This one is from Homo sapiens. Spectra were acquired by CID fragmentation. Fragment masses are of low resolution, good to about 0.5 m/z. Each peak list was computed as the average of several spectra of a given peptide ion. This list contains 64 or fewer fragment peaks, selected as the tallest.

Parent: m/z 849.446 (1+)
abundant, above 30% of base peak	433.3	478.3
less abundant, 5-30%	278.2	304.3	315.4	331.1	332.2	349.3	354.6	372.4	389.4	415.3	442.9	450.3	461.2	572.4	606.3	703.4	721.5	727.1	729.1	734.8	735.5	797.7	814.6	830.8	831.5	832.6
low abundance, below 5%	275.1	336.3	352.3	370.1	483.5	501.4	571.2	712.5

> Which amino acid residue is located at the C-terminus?
Lysine, written K.

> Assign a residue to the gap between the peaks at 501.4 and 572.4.
The gap comes to 71.0. The residue that fits is alanine (A), residue mass 71.0.

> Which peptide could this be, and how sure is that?
YNAEKPK (firm)

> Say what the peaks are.
* 372.4 = y3
* 501.4 = y4
* 572.4 = y5
* 278.2 = b2
* 349.3 = b3
* 478.3 = b4
* 606.3 = b5
* 450.3 = a4
* 831.5 = p-H2O

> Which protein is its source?
Catalase (CAT, P04040), residues 500 to 506.

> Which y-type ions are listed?
y3, y4 and y5.